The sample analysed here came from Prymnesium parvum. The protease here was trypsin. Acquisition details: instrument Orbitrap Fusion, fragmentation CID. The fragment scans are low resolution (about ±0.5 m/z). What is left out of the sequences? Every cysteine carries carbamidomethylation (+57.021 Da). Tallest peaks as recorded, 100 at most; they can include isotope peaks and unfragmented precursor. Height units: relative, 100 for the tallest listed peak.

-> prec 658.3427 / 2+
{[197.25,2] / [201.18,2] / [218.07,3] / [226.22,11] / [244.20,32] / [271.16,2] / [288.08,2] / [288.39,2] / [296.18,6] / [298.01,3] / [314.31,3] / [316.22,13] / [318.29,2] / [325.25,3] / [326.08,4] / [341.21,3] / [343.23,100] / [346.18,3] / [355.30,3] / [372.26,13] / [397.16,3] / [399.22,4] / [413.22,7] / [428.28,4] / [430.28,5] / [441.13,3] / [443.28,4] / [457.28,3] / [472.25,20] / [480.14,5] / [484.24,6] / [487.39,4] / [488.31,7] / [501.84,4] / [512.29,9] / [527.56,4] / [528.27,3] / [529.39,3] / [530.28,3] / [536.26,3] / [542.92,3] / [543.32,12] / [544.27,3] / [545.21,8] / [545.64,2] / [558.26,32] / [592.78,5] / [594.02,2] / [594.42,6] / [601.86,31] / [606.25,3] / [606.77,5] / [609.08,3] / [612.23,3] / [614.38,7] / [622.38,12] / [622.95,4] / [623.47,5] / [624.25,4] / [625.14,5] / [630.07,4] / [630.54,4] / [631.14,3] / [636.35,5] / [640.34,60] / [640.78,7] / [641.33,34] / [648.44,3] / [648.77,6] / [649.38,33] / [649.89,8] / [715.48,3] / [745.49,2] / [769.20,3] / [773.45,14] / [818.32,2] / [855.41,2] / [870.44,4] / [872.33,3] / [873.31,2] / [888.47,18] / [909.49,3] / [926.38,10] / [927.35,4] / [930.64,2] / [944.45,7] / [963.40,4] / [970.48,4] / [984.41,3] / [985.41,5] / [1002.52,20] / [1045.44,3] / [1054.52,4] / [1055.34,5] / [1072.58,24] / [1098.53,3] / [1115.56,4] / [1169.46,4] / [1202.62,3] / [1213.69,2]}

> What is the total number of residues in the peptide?
Residues: 12.

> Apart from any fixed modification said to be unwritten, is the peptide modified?
No modification to report.

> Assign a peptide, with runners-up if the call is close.
1. ISLNDDNTAKPK, probability 0.99

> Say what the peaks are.
y(2)	244.20
y(3)	372.26
y(4)	443.28
y(7)	773.45
y(8)	888.47
y(9)	1002.52
y(10)	1115.56
y(10)(2+)	558.26
y(11)	1202.62
y(11)(2+)	601.86
b(2)	201.18
b(3)	314.31
b(4)	428.28
b(5)	543.32
b(9)	944.45
b(10)	1072.58
y(2)-H2O	226.22
y(3)-NH3	355.30
y(8)-H2O	870.44
y(10)-NH3	1098.53
b(3)-H2O	296.18
b(6)-H2O	640.34
b(8)-H2O	855.41
b(9)-H2O	926.38
b(10)-H2O	1054.52
precursor-H2O(2+)	649.38

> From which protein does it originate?
Eukaryotic translation initiation factor 3 subunit K (AB1Y20_002051, A0AB34J9A0), residues 185 to 196.

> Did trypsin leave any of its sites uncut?
The peptide contains none.